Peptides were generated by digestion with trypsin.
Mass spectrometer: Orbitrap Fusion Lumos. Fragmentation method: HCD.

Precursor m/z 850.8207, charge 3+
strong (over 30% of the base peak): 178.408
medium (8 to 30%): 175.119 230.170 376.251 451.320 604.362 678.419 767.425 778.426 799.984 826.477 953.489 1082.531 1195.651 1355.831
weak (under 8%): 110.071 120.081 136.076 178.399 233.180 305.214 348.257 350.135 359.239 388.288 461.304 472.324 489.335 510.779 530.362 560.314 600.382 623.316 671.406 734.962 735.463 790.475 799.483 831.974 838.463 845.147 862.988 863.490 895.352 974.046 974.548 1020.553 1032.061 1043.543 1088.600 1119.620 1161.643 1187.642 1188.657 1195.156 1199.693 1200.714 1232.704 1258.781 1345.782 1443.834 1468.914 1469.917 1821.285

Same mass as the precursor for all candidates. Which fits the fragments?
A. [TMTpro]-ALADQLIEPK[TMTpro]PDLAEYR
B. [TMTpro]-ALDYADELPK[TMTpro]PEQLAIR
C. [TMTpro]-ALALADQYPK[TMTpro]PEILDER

Best fit: B
Matches (b and y ions) = 4 for A, 21 for B and 4 for C.

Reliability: 99%
Marked peaks: 136.076: imm. Y, 175.119: y1, 305.214: cleaved tag, 348.257: a1, 350.135: int(DYA), 359.239: y3, 376.251: b1, 472.324: y4, 489.335: b2, 530.362: int(PK[TMTpro]), 600.382: y5, 604.362: b3, 678.419: y9²⁺, 734.962: y10²⁺, 735.463: y10²⁺ iso1, 767.425: b4, 790.475: y11-H2O²⁺, 799.483: y11²⁺, 799.984: y11²⁺ iso1, 826.477: y7, 838.463: b5, 845.147: precursor-NH3³⁺, 862.988: b10²⁺, 863.490: b10²⁺ iso1, 953.489: b6, 974.046: y14²⁺, 974.548: y14²⁺ iso1, 1082.531: b7, 1188.657: b16²⁺, 1258.781: y8, 1355.831: y9, 1468.914: y10, 1469.917: y10 iso1